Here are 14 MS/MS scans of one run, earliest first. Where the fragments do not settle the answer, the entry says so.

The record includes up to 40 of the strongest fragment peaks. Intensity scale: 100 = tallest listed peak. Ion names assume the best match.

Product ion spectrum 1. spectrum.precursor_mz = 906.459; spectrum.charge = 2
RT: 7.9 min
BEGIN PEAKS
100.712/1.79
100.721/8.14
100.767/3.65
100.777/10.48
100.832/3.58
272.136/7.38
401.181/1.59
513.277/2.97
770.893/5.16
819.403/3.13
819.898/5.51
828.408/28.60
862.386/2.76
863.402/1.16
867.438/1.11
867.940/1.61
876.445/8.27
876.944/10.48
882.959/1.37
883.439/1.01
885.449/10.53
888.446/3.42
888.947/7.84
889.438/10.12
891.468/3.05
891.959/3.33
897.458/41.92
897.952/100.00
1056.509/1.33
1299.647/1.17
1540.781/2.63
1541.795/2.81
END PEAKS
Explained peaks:
513.28	y_5
1540.78	y_14
770.89	y_14++
828.41	y_15++ +D
272.14	b_2 +RD
401.18	b_3 +E
1056.51	b_9
1299.65	b_11 +SR
819.40	b_15++
819.90	y_15-NH3++
897.46	parent-H2O++
897.95	parent-NH3++
1541.80	y_14 isotope
Likeliest peptide: RDEVVSQQNSRPSGPR (high, 90%)
Backbone bonds with an ion: 6 of 15

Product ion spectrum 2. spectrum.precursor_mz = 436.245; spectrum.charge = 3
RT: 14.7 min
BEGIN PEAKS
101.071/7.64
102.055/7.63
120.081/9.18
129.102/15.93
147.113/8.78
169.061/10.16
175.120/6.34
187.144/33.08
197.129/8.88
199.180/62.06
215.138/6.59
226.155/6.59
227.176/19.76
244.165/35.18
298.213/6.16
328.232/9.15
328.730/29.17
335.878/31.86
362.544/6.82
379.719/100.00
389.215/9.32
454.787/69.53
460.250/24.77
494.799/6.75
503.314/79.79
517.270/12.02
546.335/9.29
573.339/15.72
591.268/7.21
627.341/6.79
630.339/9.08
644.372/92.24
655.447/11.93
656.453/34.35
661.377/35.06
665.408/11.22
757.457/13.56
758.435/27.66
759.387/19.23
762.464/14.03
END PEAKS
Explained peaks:
147.11	y_1 +K
244.17	y_2 +P
454.79	y_8++
503.31	y_9++ +P
335.88	y_9+++
129.10	y_1-H2O
226.16	y_2-H2O
494.80	y_9-NH3++
169.06	b_2-H2O
102.06	a_1
665.41	internal-PRLIAN
Likeliest peptide: EGDPPRLIANPK (high, 90%)
Backbone bonds with an ion: 4 of 11
Further peaks fit a co-eluting peptide: IIAIANQK/2 at m/z 435.77, with b_2 227.18, b_3 298.21, y_3 389.22, y_4 460.25, y_5 573.34, y_6 644.37, y_7 757.46

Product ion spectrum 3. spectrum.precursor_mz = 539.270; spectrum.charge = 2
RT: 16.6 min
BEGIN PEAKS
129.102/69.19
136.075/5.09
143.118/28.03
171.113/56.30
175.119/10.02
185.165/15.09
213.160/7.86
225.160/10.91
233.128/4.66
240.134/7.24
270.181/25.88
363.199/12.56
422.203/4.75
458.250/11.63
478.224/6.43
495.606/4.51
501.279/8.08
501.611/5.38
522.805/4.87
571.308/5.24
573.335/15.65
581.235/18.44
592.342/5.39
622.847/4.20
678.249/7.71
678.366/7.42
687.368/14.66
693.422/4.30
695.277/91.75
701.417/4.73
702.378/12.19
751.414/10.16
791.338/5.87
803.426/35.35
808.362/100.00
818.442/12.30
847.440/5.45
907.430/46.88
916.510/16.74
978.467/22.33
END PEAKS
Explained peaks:
175.12	y_1 +R
363.20	y_3 +ST
478.22	y_4 +D
581.24	y_5 +C
695.28	y_6 +N
808.36	y_7 +L
907.43	y_8 +V
978.47	y_9 +A
171.11	b_2 +VA
270.18	b_3 +V
678.25	y_6-NH3
791.34	y_7-NH3
143.12	a_2
185.17	internal-VL-CO
213.16	internal-VL
Likeliest peptide: VAVLNCDSTR (very high, 99%)
Backbone bonds with an ion: 8 of 9
Further peaks fit a co-eluting peptide: IKEAEKITEGELVR/3 at m/z 538.97, with b_5 571.31, y_5 573.34, y_6 702.38, y_7 803.43, y_8 916.51

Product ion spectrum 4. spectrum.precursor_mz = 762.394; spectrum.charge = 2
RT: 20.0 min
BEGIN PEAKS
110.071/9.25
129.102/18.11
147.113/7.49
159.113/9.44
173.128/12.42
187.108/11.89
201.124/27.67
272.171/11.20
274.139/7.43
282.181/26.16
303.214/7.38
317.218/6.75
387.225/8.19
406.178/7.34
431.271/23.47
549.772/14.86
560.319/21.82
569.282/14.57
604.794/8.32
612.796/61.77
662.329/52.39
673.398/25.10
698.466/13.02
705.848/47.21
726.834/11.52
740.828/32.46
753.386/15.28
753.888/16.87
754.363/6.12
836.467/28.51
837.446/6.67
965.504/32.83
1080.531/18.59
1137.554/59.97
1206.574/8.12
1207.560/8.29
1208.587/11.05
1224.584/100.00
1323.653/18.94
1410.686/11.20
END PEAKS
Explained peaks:
147.11	y_1 +K
303.21	y_2 +R
431.27	y_3 +Q
560.32	y_4 +E
673.40	y_5 +L
836.47	y_6 +Y
965.50	y_7 +E
1080.53	y_8 +D
1137.55	y_9 +G
569.28	y_9++
1224.58	y_10 +S
612.80	y_10++
1323.65	y_11 +V
662.33	y_11++
1410.69	y_12 +S
705.85	y_12++
201.12	b_2 +LS
387.23	b_4 +VS
129.10	y_1-H2O
1206.57	y_10-H2O
1207.56	y_10-NH3
282.18	b_3-H2O
173.13	a_2
753.39	parent-H2O++
159.11	internal-SV-CO
187.11	internal-SV
274.14	internal-SVS
753.89	parent-H2O++ isotope
Likeliest peptide: LSVSGDEYLEQRK (high, 90%)
Backbone bonds with an ion: 12 of 12

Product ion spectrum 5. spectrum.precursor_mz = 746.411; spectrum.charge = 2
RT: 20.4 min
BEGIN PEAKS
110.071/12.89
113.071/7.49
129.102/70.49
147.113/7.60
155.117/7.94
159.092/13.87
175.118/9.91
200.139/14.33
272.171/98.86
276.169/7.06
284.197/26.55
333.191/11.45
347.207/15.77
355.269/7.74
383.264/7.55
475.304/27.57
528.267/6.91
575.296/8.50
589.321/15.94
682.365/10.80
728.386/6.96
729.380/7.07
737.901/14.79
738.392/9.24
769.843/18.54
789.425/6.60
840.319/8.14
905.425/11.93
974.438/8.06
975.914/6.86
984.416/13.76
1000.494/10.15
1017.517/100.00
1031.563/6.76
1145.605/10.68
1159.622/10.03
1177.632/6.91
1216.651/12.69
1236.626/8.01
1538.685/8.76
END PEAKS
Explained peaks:
147.11	y_1 +K
333.19	y_2 +W
575.30	y_4 +NQ
789.43	y_6 +TL
1017.52	y_8 +PM
1145.61	y_9 +K
1216.65	y_10 +A
682.37	y_11++ +F
276.17	b_2 +KF
347.21	b_3 +A
475.30	b_4 +K
1031.56	b_9
1159.62	b_10 +Q
129.10	y_1-H2O
1000.49	y_8-NH3
737.90	parent-NH3++
200.14	internal-AK
159.09	imm(W)
Likeliest peptide: KFAKPMTLNQWK (very high, 99%)
Backbone bonds with an ion: 9 of 11

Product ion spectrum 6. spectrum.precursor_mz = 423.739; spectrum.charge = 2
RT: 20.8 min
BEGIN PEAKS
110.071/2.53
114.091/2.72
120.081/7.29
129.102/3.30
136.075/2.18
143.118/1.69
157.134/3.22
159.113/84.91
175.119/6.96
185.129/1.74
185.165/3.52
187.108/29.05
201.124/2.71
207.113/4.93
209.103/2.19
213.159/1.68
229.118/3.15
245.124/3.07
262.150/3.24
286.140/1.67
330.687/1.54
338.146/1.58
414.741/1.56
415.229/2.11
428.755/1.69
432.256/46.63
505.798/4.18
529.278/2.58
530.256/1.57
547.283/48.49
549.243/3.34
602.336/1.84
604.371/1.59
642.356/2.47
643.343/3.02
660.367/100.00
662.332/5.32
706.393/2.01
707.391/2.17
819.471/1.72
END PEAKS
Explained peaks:
175.12	y_1 +R
262.15	y_2 +S
432.26	y_4 +GI
547.28	y_5 +D
660.37	y_6 +L
330.69	y_6++
187.11	b_2 +SV
245.12	y_2-NH3
529.28	y_5-H2O
530.26	y_5-NH3
642.36	y_6-H2O
643.34	y_6-NH3
159.11	a_2
415.23	parent-NH3++
185.17	internal-VL-CO
201.12	internal-IS
213.16	internal-VL
229.12	internal-LD
286.14	internal-LDG
Likeliest peptide: SVLDGISR (very high, 99%)
Backbone bonds with an ion: 5 of 7

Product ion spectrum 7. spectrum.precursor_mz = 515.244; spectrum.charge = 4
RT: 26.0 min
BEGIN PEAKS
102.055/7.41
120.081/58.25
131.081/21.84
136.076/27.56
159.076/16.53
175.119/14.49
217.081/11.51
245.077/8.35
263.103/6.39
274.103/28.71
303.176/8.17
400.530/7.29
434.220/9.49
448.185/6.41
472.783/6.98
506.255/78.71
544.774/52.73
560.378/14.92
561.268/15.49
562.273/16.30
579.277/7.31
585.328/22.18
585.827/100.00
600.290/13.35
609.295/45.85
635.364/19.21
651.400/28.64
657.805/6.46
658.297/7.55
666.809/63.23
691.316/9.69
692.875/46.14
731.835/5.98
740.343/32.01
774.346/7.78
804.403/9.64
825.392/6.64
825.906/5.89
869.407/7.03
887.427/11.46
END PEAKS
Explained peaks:
175.12	y_1 +R
544.77	y_9++
609.30	y_10++ +E
666.81	y_11++ +D
740.34	y_12++ +F
825.39	y_14++ +GL
579.28	b_6
600.29	y_10-H2O++
657.81	y_11-H2O++
658.30	y_11-NH3++
731.84	y_12-NH3++
448.19	b_5-H2O
561.27	b_6-H2O
131.08	internal-GT-CO
159.08	internal-GT
217.08	internal-DE-CO
245.08	internal-DE
263.10	internal-FD
274.10	internal-EGS
102.06	imm(E)
120.08	imm(F)
136.08	imm(Y)
Likeliest peptide: YGTSGLFDEGSCHPYLRR (high, 90%)
Backbone bonds with an ion: 6 of 17

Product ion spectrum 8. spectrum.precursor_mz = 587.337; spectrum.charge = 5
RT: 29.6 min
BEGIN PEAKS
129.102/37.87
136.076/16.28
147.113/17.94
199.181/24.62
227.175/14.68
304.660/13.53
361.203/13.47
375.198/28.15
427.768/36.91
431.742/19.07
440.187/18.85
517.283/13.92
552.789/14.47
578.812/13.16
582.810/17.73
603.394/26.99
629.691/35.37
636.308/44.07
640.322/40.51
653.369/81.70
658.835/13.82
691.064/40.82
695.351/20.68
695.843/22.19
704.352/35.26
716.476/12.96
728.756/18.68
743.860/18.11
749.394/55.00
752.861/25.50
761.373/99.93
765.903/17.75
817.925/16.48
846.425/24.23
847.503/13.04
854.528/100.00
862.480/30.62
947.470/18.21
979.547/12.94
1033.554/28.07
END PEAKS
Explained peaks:
147.11	y_1 +K
854.53	y_7
427.77	y_7++
629.69	y_17+++
979.55	y_18++ +A
653.37	y_18+++
691.06	y_19+++ +I
728.76	y_20+++ +L
440.19	b_4
636.31	b_6 +PV
749.39	b_7 +I
375.20	b_7++
862.48	b_8 +L
431.74	b_8++
129.10	y_1-H2O
199.18	internal-IL-CO
227.18	internal-IL
136.08	imm(Y)
Likeliest peptide: SQHSPVILIAGGKDKGLDYVPLRPMLK (high, 90%)
Backbone bonds with an ion: 8 of 26

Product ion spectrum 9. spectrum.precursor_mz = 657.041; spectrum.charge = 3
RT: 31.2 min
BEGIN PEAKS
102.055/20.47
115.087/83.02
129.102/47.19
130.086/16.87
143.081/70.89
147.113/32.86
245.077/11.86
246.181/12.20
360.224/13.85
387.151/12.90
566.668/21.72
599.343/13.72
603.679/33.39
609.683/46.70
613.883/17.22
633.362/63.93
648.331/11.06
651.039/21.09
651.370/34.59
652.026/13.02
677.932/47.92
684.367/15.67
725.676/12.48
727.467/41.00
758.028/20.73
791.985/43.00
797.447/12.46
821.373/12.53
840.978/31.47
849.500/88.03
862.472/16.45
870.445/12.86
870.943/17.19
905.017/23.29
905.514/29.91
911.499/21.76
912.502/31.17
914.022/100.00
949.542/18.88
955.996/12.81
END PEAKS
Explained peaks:
147.11	y_1 +K
246.18	y_2 +V
360.22	y_3 +N
613.88	y_10++
677.93	y_11++ +K
727.47	y_12++ +V
791.99	y_13++ +E
849.50	y_14++ +D
566.67	y_14+++
914.02	y_15++ +E
609.68	y_15+++
949.54	y_16++ +A
633.36	y_16+++
143.08	b_2 +AA
387.15	b_4 +ED
862.47	b_15++
129.10	y_1-H2O
130.09	y_1-NH3
905.02	y_15-H2O++
905.51	y_15-NH3++
115.09	a_2
651.04	parent-H2O+++
651.37	parent-NH3+++
245.08	internal-ED
102.06	imm(E)
Likeliest peptide: AAEDEVKERINKLLNVK (very high, 99%)
Backbone bonds with an ion: 10 of 16
Further peaks fit a co-eluting peptide: ELREVGINVPPVTFYKYSSSGHWNNTMR/5 at m/z 657.13, with b_6 684.37, b_7 797.45, y_6 821.37, b_8 911.50

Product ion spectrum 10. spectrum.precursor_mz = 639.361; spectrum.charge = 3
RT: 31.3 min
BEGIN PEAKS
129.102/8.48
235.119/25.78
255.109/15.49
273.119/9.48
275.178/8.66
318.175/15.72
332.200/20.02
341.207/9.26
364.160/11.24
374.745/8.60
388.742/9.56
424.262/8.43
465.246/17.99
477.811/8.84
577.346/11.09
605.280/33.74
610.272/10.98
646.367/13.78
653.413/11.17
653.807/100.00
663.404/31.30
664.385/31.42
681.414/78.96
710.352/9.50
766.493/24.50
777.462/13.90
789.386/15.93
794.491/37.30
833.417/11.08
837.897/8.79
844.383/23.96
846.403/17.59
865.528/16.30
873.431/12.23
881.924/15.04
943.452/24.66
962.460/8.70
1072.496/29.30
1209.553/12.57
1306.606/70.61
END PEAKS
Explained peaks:
833.42	y_7
962.46	y_8 +E
477.81	b_8++
Likeliest peptide: RLKTKLDVEGILDEMR (low, 60%) / another sequence or form (low, 40%)
Further peaks fit a co-eluting peptide: QLRPVSIANGTIPHEVYSEFGGGK/4 at m/z 639.84, with y_4 318.18, y_5 465.25, b_7 794.49, y_8 844.38, b_8 865.53, y_9 943.45, y_10 1072.50, y_11 1209.55, y_12 1306.61

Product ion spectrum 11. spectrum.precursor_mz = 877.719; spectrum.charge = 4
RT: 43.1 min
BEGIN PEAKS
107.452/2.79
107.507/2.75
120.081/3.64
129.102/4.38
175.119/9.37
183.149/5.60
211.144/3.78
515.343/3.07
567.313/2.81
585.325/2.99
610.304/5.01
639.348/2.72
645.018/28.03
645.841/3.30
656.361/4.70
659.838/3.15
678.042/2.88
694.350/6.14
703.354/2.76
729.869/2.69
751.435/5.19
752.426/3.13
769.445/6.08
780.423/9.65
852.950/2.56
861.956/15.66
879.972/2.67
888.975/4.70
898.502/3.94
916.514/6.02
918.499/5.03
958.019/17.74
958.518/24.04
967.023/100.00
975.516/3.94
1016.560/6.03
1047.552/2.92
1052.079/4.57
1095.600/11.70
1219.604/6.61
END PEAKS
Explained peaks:
175.12	y_1 +R
515.34	y_4 +ALR
780.42	y_14++
861.96	y_15++ +Y
918.50	y_16++ +I
967.02	y_17++ +P
645.02	y_17+++
1016.56	y_18++ +V
678.04	y_18+++
1052.08	y_19++ +A
1095.60	y_20++ +S
585.33	b_5
656.36	b_6 +A
769.45	b_7 +L
916.51	b_8 +F
1047.55	b_9 +M
1219.60	b_11 +DG
610.30	b_11++
659.84	b_12++ +V
703.35	b_13++ +S
852.95	y_15-H2O++
958.02	y_17-H2O++
958.52	y_17-NH3++
567.31	b_5-H2O
751.44	b_7-H2O
752.43	b_7-NH3
898.50	b_8-H2O
694.35	b_13-H2O++
729.87	b_14-H2O++
183.15	internal-PI-CO
211.14	internal-PI
120.08	imm(F)
Likeliest peptide: EVDKLALFMDGVSAVPIYGGSSFRPQLDALRR (high, 90%)
Backbone bonds with an ion: 15 of 31

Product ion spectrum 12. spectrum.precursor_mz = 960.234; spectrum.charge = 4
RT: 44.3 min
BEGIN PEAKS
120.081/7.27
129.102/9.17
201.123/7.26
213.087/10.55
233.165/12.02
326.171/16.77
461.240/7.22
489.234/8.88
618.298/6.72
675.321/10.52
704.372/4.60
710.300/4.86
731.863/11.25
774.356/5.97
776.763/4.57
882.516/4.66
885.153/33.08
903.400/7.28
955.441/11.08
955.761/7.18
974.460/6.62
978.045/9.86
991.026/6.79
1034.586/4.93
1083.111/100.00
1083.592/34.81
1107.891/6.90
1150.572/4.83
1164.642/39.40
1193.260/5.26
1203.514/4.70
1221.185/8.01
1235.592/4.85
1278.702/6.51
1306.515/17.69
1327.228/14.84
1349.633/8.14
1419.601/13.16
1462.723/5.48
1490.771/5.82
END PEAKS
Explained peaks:
1490.77	y_13
1150.57	y_31+++
1193.26	y_32+++ +Q
129.10	y_1-H2O
1083.59	y_10-H2O
233.17	a_2
120.08	imm(F)
Likeliest peptide: FIQETLADFRESGADLPDDVKPEYAEIEAQLSLK (low, 60%) / another sequence or form (low, 40%)
Further peaks fit a co-eluting peptide: TARDFLTDTVDNIICDNAETTEHMR/3 at m/z 961.11, with b_6 704.37, y_6 774.36, y_7 903.40, b_11 1235.59, y_11 1306.52, b_12 1349.63, y_12 1419.60, b_13 1462.72

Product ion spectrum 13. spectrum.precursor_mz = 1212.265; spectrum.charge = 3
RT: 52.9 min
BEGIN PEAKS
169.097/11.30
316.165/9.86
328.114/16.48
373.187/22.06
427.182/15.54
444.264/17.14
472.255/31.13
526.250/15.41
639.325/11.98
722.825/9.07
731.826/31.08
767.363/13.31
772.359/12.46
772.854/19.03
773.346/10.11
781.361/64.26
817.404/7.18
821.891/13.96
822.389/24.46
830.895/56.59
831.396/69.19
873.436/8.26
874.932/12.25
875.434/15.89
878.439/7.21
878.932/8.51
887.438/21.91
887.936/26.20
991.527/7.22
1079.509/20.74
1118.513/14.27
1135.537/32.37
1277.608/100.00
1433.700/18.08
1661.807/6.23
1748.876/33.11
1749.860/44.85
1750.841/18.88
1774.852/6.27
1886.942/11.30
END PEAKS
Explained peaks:
1079.51	y_9
1277.61	y_11 +PT
1433.70	y_13 +GV
874.93	y_16++ +PAF
1135.54	b_10
731.83	b_13++ +PDD
781.36	b_14++ +V
830.90	b_15++ +V
887.44	b_16++ +I
1886.94	b_17 +I
817.40	y_15-H2O++
427.18	b_4-NH3
1118.51	b_10-NH3
722.83	b_13-H2O++
772.36	b_14-H2O++
772.85	b_14-NH3++
821.89	b_15-H2O++
822.39	b_15-NH3++
878.44	b_16-H2O++
878.93	b_16-NH3++
169.10	internal-AP
316.17	internal-PAF
328.11	internal-PDD
373.19	internal-PAFG
472.26	internal-PAFGV
526.25	internal-PDDVV
831.40	b_15++ isotope
875.43	y_16++ isotope
887.94	b_16++ isotope
Likeliest peptide: QLDSSYDRVAPDDVVIIPAFGVPTPFMDALEEK (high, 90%)
Backbone bonds with an ion: 9 of 32

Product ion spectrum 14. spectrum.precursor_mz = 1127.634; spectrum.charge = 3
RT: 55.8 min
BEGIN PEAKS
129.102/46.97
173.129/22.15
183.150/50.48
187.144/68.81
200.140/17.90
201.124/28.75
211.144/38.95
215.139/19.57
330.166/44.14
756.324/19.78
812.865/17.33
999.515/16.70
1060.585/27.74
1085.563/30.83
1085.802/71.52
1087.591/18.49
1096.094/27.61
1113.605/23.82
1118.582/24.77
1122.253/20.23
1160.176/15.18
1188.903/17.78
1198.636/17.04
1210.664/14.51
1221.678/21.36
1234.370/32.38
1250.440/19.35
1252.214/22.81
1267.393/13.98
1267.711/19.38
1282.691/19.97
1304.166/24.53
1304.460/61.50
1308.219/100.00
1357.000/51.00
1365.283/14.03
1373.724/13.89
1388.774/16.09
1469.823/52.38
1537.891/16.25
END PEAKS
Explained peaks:
1087.59	y_10
1060.59	y_19++
1308.22	y_24++
1469.82	y_27++ +PLL
201.12	b_2 +TV
330.17	b_3 +E
129.10	y_1-H2O
173.13	a_2
Likeliest peptide: TVELPLLPVLADMEFSGIRVLPESLEKASVK (low, 60%) / another sequence or form (low, 40%)

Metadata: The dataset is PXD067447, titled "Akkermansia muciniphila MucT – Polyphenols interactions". Material from Akkermansia muciniphila ATCC BAA-835 was analysed. The study examines how the gut bacterium Akkermansia muciniphila MucT adapts at the proteome level to dietary proanthocyanidins, with attention to iron acquisition and xenosiderophore uptake. Cultures were grown in basal medium with cranberry PACs, grape skin PACs, urolithin A or a vehicle control, in triplicate, and harvested after 12 and 21 hours. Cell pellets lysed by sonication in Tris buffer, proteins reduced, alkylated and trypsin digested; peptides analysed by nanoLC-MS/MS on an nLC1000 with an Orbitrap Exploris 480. Recorded for this sample: strain: MucT (ATCC BAA-835); material: cells; medium: basal medium; treatment: vehicle control; time: 12 h. Proteolysis was carried out with trypsin. Instrument used: Orbitrap Exploris 480. Fragmentation used: HCD.